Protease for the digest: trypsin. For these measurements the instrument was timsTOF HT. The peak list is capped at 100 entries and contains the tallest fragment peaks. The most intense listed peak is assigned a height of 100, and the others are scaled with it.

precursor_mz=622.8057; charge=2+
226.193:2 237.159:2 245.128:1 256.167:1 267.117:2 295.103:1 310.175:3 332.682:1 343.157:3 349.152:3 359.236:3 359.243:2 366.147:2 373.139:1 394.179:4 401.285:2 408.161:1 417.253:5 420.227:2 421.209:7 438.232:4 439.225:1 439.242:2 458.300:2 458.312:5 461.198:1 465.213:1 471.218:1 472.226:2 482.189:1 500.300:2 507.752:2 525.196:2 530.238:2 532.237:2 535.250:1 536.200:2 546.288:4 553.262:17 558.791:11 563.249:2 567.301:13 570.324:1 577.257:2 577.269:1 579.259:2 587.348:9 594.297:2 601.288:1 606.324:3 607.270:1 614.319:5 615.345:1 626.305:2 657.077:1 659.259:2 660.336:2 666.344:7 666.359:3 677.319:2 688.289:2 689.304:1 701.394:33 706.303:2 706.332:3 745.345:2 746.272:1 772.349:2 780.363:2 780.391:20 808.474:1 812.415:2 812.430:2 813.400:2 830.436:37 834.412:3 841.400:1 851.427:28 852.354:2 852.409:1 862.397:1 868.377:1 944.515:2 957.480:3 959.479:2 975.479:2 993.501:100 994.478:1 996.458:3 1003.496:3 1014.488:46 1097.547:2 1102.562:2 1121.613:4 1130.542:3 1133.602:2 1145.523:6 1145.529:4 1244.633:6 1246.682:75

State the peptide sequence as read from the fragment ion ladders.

The precursor is at m/z 622.8057, its charge is 2+, and its neutral mass is 1243.597 Da.

From a start of water plus a proton (19.018), the y ions read from the C-terminal end:
y2 310.175: +291.157 = possibly K + Y (order not shown)
y3 438.232: +128.057 = Q
y4 553.262: +115.030 = D
y5 666.344: +113.082 = L/I
y6 780.391: +114.047 = N
y7 851.427: +71.036 = A
y8 1014.488: +163.061 = Y
y9 1145.529: +131.041 = M
Step from the last y ion to MH+: 99.08 = V

With a proton (1.007) as the starting point, the b ladder from the N-terminus reads:
b ion 394.179: +393.172 = an unread stretch
b ion 465.213: +71.034 = A
b ion 579.259: +114.046 = N

Combined: VMYANLDQ<291.157>. These steps give only the mass of each gap. Each L may be isoleucine.

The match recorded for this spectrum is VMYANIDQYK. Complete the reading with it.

291.157 = YK (calculated 291.158)
The peptide's calculated mass is 1243.591 Da.

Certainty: 99%
Peak identities:
310.18  y2
349.15  int YAN
366.15  int MYA
394.18  b3
420.23  y3-H2O
421.21  y3-NH3
438.23  y3
465.21  b4
471.22  int NIDQ
507.75  y8²⁺
535.25  y4-H2O
553.26  y4
579.26  b5
666.34  y5
780.39  y6
851.43  y7
1014.49  y8
1145.53  y9